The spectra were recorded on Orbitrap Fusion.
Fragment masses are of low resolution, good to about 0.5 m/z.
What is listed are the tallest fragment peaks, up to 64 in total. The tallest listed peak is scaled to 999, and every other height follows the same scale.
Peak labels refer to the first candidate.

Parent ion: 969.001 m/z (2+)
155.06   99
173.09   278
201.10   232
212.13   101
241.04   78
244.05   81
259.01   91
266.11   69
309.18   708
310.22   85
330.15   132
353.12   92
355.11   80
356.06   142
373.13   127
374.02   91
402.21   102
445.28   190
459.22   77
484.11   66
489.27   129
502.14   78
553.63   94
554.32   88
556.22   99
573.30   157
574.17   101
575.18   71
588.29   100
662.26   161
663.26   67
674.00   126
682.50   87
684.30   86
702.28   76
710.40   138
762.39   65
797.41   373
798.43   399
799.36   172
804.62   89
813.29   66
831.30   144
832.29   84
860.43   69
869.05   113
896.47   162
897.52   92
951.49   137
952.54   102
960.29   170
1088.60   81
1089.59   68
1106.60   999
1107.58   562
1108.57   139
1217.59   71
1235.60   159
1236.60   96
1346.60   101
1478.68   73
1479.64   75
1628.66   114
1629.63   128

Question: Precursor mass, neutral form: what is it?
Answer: Neutral mass: 1935.987 Da; formula: (m/z − 1.00728) × 2.

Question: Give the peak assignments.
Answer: 155.06 y1; 173.09 a2; 201.10 b2; 212.13 y2; 309.18 y3; 330.15 b3; 445.28 y4; 459.22 b4; 554.32 y10^2; 556.22 b5-H2O; 573.30 y5; 574.17 b5; 682.50 y12^2; 684.30 b6-H2O; 702.28 b6; 710.40 y6; 797.41 y7; 804.62 y14^2; 813.29 b7-H2O; 831.30 b7; 832.29 b7 M+1; 869.05 y15^2; 896.47 y8; 897.52 y8 M+1; 960.29 p-H2O^2; 1088.60 y10-H2O; 1106.60 y10; 1107.58 y10 M+1; 1217.59 y11-H2O; 1235.60 y11; 1236.60 y11 M+1; 1346.60 b12-H2O; 1478.68 y13; 1479.64 y13 M+1; 1628.66 b14; 1629.63 b14 M+1

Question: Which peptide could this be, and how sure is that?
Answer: SLEEDQEPIVSHQK(+8.01)PGK(+8.01) - 99%